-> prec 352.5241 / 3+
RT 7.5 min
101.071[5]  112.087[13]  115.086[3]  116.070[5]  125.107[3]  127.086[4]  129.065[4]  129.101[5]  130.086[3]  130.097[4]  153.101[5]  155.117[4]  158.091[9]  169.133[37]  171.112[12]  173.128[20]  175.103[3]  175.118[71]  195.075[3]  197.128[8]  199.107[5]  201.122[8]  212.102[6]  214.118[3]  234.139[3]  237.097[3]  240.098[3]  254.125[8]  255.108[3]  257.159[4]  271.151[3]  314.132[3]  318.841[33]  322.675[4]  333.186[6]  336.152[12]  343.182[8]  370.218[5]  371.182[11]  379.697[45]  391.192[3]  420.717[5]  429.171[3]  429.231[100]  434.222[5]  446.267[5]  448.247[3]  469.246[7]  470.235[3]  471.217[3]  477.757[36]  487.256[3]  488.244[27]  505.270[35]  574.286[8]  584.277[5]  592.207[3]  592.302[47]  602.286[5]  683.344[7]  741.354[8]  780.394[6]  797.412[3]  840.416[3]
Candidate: TPVNRPTDR
Conf.: confident
Calculated monoisotopic mass: 1054.5520 Da
Intensity explained: 63%
Backbone bonds with an ion: 7 of 8
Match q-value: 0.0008
Measured neutral mass: 1054.550 Da
Residues the ladder does not order: T7-D8
Explained peaks: 112.09: imm R-NH3 | 158.09: y1-NH3+ | 169.13: int(PV-CO) | 171.11: a2+ | 175.12: y1+ | 197.13: int(PV) | 199.11: b2+ | 214.12: int(VN) | 271.15: int(NR) | 314.13: int(PTD) | 318.84: y8+++ | 322.68: y5++ | 333.19: b6++ | 370.22: int(VNR) | 371.18: y6-NH3++ | 379.70: y6++ | 391.19: y3+ | 420.72: y7-NH3++ | 429.23: y7++ | 469.25: y8-NH3++ | 470.24: y4-H2O+ | 471.22: y4-NH3+ | 477.76: y8++ | 488.24: y4+ | 741.35: y6-NH3+

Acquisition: The proteins had been digested by trypsin. Fragmentation by HCD; spectra measured on Q Exactive.